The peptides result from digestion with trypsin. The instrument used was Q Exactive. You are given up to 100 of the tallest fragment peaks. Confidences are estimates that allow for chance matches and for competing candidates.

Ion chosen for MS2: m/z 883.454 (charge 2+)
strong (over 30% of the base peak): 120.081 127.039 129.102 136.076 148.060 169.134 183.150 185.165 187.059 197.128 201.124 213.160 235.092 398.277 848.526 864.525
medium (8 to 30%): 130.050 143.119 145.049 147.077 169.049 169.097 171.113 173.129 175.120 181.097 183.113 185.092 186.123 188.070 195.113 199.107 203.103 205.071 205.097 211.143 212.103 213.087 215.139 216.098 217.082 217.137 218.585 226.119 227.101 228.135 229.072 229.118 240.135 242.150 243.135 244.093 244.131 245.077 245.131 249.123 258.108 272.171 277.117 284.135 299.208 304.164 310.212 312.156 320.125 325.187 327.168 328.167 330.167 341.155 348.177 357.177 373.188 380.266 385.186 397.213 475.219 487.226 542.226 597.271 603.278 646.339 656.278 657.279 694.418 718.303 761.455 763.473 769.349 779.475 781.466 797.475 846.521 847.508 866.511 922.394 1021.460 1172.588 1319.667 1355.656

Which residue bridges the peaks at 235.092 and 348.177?
Taking the difference yields 113.085, in agreement with leucine or isoleucine (L/I), residue mass 113.084.

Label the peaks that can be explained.
y(1) 148.060, y(2) 235.092, y(3) 348.177, b(2) 171.113, b(3) 299.208, b(4) 398.277, b(12) 1172.588, b(13) 1319.667, y(1)-H2O 130.050, y(2)-H2O 217.082, y(3)-H2O 330.167, b(4)-H2O 380.266, a(2) 143.119, internal GAD 244.093, internal EGA 258.108, internal GFV 304.164, internal DGF 320.125, internal PTFE 475.219, internal PTFEGA 603.278, imm(F) 120.081

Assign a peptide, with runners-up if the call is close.
LGKVPTFEGADGFVLSE
Conf.: 99%

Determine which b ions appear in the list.
b2, b3, b4, b12 and b13.